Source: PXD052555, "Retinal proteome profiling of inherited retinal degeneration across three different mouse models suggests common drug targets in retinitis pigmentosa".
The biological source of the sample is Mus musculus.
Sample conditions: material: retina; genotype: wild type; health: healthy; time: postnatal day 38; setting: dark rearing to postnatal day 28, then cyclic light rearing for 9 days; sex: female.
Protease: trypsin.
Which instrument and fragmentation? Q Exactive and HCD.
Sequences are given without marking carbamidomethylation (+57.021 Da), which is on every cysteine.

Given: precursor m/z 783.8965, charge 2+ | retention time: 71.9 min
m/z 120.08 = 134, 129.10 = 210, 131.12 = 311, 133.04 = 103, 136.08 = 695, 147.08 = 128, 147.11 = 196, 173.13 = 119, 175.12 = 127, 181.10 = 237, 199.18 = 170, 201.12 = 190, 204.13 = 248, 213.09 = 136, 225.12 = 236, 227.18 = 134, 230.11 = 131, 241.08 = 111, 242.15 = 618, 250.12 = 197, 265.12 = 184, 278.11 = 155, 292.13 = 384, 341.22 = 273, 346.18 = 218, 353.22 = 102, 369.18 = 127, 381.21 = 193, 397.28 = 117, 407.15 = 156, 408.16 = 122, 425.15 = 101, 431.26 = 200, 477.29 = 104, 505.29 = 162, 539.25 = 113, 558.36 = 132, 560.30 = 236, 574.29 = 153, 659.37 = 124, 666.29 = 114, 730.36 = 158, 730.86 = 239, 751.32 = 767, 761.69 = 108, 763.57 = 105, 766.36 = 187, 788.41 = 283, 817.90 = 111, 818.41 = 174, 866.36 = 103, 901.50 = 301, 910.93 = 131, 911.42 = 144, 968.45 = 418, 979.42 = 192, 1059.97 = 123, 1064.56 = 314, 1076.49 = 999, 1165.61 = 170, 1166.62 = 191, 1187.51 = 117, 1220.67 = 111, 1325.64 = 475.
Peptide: LQCTYIEVEQVGK 99%
Formula: C68H111N17O23S | Theoretical neutral mass: 1565.7759 Da | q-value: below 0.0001 | Protein match: Secernin-2 (Scrn2, Q8VCA8) | Protein positions: 57-69 | Species: Mus musculus
Assigned peaks: 129.10 is y(1)-H2O | 133.04 is imm C(cam) | 136.08 is imm Y | 147.11 is y(1) | 204.13 is y(2) | 225.12 is b(2)-NH3 | 242.15 is b(2) | 425.15 is int(CTY) | 431.26 is y(4) | 560.30 is y(5) | 659.37 is y(6) | 666.29 is b(5) | 788.41 is y(7) | 901.50 is y(8) | 1064.56 is y(9) | 1165.61 is y(10) | 1325.64 is y(11)